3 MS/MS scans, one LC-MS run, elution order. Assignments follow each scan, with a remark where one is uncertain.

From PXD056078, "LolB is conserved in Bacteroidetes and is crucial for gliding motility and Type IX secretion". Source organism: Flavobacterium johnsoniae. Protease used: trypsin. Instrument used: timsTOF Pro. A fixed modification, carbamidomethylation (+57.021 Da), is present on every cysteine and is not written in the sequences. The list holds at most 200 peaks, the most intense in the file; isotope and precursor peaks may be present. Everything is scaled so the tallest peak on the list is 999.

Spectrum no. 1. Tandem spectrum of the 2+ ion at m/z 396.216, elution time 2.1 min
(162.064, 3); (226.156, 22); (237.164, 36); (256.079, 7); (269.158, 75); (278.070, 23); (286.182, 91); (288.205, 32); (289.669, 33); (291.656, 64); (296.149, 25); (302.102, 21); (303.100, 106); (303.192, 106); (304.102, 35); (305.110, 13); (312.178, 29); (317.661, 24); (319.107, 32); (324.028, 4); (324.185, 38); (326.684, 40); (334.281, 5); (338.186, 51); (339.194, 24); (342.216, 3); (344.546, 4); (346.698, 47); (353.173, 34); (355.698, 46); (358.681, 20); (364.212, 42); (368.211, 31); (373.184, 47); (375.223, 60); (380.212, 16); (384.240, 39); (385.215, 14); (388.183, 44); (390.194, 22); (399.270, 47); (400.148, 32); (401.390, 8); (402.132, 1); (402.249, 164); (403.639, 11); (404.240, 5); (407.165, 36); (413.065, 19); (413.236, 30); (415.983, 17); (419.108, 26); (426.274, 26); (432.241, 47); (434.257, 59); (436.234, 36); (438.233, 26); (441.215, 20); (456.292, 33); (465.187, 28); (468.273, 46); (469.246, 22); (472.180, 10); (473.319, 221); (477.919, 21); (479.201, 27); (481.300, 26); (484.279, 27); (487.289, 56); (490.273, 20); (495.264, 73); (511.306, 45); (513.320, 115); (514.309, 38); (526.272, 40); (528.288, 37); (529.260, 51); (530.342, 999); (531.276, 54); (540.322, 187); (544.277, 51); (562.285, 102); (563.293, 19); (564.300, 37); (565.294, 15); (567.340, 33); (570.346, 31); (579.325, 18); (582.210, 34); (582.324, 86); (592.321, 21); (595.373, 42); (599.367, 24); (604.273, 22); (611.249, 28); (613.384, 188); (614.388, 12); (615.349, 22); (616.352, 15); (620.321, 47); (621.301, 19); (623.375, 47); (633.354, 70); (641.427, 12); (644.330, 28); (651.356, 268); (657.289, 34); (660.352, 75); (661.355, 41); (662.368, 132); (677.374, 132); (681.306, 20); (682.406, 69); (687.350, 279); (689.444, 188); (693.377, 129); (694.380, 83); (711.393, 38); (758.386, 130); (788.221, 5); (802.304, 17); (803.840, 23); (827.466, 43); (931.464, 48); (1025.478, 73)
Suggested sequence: NM(ox)GGLRK
Posterior probability: 70%
Next best: nothing close
Peak identities: [(473.319, "y4"), (237.164, "y4^2+"), (530.342, "y5"), (677.374, "y6"), (339.194, "y6^2+"), (319.107, "b3"), (399.270, "y3-17"), (456.292, "y4-17"), (513.320, "y5-17"), (660.352, "y6-17"), (472.180, "b5-17"), (364.212, "p-64^2+"), (661.355, "y6-17 isotope")]

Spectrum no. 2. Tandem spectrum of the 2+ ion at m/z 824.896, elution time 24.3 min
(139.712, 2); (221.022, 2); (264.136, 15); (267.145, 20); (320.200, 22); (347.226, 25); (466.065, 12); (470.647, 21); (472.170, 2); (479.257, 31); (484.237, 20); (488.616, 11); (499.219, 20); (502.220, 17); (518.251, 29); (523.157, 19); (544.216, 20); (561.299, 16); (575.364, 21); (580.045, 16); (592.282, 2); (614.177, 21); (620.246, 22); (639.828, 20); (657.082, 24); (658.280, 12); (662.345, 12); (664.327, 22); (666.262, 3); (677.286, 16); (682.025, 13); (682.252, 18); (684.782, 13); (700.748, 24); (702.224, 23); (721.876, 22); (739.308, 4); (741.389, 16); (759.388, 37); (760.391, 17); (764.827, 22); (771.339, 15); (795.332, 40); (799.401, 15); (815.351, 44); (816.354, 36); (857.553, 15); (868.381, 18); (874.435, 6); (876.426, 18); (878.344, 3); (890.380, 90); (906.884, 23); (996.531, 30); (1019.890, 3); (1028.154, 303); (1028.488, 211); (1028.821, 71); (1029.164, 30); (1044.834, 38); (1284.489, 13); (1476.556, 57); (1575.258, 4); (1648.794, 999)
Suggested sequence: (pyro)-QDVSSKFDPTTANQK
Posterior probability: 60%
Next best: nothing close
Peak identities: [(561.299, "y5"), (662.345, "y6"), (759.388, "y7"), (874.435, "y8"), (890.380, "b8"), (741.389, "y7-18"), (760.391, "y7 isotope")]

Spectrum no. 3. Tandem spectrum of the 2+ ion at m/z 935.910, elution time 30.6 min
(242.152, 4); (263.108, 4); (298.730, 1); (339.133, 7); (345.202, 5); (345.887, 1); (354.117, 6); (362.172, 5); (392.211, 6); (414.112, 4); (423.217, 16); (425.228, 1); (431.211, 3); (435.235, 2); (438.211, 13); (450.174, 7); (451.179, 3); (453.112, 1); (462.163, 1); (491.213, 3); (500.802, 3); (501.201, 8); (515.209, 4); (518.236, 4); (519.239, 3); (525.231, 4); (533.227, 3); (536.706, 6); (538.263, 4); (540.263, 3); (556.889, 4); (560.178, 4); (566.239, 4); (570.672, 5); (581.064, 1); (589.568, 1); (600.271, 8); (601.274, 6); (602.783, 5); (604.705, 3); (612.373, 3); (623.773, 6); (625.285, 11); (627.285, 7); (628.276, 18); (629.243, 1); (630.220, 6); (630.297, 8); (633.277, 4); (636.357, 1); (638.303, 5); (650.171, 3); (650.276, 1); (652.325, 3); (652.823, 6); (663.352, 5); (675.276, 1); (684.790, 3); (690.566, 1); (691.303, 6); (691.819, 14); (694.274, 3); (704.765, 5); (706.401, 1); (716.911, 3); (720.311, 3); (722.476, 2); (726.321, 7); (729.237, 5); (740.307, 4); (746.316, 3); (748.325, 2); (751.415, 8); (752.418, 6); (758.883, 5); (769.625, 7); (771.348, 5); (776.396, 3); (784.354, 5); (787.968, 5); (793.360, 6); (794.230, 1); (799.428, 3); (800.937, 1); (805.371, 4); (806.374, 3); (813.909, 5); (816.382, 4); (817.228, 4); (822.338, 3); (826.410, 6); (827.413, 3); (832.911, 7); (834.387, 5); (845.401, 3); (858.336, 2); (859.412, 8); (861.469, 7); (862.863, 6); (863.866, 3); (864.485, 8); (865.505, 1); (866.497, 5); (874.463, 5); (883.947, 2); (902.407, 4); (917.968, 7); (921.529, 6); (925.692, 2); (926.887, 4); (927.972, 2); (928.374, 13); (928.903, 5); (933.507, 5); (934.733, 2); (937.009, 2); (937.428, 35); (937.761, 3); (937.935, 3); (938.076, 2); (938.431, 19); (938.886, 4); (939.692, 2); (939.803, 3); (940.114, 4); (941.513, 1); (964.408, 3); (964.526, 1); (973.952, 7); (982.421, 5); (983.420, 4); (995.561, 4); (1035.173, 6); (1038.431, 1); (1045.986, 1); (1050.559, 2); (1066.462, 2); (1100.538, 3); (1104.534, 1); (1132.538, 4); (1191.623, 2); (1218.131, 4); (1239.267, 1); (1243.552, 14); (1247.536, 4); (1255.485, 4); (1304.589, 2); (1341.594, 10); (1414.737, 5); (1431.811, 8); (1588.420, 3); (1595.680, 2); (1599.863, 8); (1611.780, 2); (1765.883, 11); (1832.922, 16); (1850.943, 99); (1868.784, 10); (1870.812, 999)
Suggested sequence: DFVEHPQEYTSDFEK
Posterior probability: 60%
Next best: nothing close
Peak identities: [(423.217, "y3"), (625.285, "y5"), (726.321, "y6"), (1243.552, "y10"), (362.172, "b3"), (491.213, "b4"), (628.276, "b5"), (982.421, "b8"), (623.773, "b10^2+"), (1595.680, "b13"), (862.863, "b14^2+"), (501.201, "y8-17^2+"), (746.316, "y12-18^2+"), (964.408, "b8-18"), (926.887, "p-18^2+"), (1870.812, "p"), (983.420, "b8 isotope")]